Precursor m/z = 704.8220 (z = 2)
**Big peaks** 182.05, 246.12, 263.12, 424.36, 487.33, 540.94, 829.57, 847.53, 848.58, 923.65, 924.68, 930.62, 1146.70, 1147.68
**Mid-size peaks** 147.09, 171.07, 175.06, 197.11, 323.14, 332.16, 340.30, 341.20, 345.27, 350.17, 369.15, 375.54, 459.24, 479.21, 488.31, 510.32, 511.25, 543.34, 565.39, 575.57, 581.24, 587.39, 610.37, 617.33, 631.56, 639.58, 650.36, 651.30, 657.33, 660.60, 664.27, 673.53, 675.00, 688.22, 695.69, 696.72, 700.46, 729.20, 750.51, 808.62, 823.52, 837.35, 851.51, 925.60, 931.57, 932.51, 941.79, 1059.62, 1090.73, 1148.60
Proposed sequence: DM(+15.99)SETEIQNVAR, probability 99%
PTMs: oxidation on M2 | Chemical formula: C55H93N17O24S | Theoretical neutral mass: 1407.6300 Da | Error: -0.4 ppm | Backbone bonds with an ion: 10 of 11 | Observed mass: 1407.629 Da | Order taken from the database: D1-M2
Assigned peaks: y8 = 930.62 | y10 = 1146.70 | y7 = 829.57 | y2 = 246.12 | b2 = 263.12 | y1 = 175.06 | y4 = 459.24 | y6 = 700.46 | y5 = 587.39 | y3 = 345.27 | y9 = 1059.62 | b8-H2O = 932.51 | y8 iso1 = 931.57 | b3-H2O = 332.16 | b3 = 350.17 | b4 = 479.21

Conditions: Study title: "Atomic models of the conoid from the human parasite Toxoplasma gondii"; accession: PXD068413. The biological material was derived from Toxoplasma gondii. The peptides come from proteins digested with trypsin. Measurements were performed with Orbitrap Eclipse as the instrument. MS2 resolution: low (0.5 m/z tolerance).